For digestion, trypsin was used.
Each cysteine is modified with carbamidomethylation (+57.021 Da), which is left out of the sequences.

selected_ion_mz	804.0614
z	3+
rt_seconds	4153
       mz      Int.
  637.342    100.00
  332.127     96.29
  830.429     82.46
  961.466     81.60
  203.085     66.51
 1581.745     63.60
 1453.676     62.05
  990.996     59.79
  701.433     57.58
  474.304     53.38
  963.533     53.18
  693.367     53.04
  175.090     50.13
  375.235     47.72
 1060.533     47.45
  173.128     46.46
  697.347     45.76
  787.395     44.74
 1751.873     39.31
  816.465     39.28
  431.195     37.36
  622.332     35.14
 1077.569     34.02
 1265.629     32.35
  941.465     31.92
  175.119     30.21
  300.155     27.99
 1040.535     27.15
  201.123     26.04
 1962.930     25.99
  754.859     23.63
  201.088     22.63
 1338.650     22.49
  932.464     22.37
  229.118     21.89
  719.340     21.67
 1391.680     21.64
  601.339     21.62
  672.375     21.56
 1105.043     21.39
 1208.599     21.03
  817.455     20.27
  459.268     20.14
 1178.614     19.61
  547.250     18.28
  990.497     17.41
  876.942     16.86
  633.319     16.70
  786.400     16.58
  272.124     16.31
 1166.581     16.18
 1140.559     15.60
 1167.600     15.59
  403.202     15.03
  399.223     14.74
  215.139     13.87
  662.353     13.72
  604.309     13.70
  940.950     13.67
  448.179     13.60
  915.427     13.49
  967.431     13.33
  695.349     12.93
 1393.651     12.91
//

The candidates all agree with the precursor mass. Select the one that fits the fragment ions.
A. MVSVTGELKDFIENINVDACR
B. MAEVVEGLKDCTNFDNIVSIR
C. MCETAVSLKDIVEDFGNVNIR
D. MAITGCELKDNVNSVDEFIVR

The peptide is MAEVVEGLKDCTNFDNIVSIR (B).

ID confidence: confident
Peak identities: 332.13 is b3, 203.09 is b2, 1453.68 is y12, 701.43 is y6, 474.30 is y4, 963.53 is y8, 175.09 is a2, 375.24 is y3, 1060.53 is y9-NH3, 173.13 is int(SI-CO), 1751.87 is y15, 816.47 is y7, 431.20 is b4, 1077.57 is y9, 175.12 is y1, 300.16 is int(AEV), 201.12 is int(SI), 201.09 is int(AE), 1338.65 is y11, 229.12 is int(EV), 1178.61 is y10, 990.50 is y17++, 403.20 is a4, 399.22 is int(AEVV)